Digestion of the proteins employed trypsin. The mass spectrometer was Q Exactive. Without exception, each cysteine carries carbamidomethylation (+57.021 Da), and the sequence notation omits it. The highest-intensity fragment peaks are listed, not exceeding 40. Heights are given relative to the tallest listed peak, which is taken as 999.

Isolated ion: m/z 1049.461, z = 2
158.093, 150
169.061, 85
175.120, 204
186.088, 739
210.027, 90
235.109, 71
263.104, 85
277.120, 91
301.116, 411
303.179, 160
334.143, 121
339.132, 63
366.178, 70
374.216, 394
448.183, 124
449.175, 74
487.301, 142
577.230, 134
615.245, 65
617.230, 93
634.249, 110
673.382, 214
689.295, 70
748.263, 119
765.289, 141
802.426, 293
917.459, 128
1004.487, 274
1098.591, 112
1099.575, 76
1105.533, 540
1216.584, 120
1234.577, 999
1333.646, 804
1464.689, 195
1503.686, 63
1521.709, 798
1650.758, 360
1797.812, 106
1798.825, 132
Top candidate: NADFEGMVETSDEWIAQR (secure, 99%)
Modified residues: none; Calculated mass: 2096.9109 Da; Cleavages seen: 16 of 17; Order not shown by the fragments: N1-A2
Ion assignments: {"a2": 158.09, "b2-NH3": 169.06, "y1": 175.12, "b2": 186.09, "int DF-CO": 235.11, "int DF": 263.10, "int FE": 277.12, "b3": 301.12, "y2": 303.18, "int ADF": 334.14, "y3": 374.22, "b4": 448.18, "y4": 487.30, "b5": 577.23, "b6-NH3": 617.23, "b6": 634.25, "y5": 673.38, "b7-NH3": 748.26, "b7": 765.29, "y6": 802.43, "y7": 917.46, "y8": 1004.49, "y9": 1105.53, "y10": 1234.58, "y11": 1333.65, "y12": 1464.69, "y13-H2O": 1503.69, "y13": 1521.71, "y14": 1650.76, "y15": 1797.81, "y15 M+1": 1798.83}